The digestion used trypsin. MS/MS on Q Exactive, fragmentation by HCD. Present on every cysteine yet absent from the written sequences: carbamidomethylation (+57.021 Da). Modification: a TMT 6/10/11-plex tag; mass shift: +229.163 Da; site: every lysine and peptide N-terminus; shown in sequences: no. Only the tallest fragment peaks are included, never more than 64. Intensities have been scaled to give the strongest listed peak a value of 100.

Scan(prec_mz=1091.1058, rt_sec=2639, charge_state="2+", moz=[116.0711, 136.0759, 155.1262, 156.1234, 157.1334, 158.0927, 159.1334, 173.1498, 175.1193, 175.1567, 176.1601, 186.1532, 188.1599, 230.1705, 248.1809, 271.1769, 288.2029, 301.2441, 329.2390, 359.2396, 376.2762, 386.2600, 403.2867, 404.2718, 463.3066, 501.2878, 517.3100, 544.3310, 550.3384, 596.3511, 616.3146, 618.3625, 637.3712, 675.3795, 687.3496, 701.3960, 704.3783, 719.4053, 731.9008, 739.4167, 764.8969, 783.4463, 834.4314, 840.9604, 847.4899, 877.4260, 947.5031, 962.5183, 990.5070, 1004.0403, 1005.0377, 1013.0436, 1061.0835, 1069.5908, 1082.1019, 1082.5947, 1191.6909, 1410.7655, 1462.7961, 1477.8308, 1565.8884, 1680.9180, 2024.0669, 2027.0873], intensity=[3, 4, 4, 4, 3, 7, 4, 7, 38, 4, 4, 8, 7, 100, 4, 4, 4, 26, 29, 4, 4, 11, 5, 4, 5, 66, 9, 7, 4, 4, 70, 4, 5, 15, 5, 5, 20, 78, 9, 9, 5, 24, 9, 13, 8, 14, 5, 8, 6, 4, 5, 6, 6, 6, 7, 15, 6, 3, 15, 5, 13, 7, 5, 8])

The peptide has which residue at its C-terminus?
Arginine, i.e. R.

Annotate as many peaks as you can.
whole tag: 230.17
y7: 719.41
b4: 616.31
b3: 501.29
y1: 175.12
b1: 329.24
a1: 301.24
y12++: 783.45
b9: 1462.80
precursor-NH3++: 1082.59
b6: 877.43
y13++: 840.96
y12: 1565.89
b2: 386.26
b9++: 731.90
y11-NH3++: 739.42
y8: 834.43
y5: 517.31
a7: 962.52
y13: 1680.92
y1-NH3: 158.09
precursor-H2O++: 1082.10
b7: 990.51
y9: 1191.69
y11-NH3: 1477.83
b5: 687.35
b14++: 947.50
y7-H2O: 701.40
y6: 618.36
y3: 359.24
y2: 288.20
b15++: 1004.04
y2-NH3: 271.18
y9++: 596.35

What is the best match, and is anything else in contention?
VGDDAW[Trp->Kynurenin]IKDTTGTALR [0.90]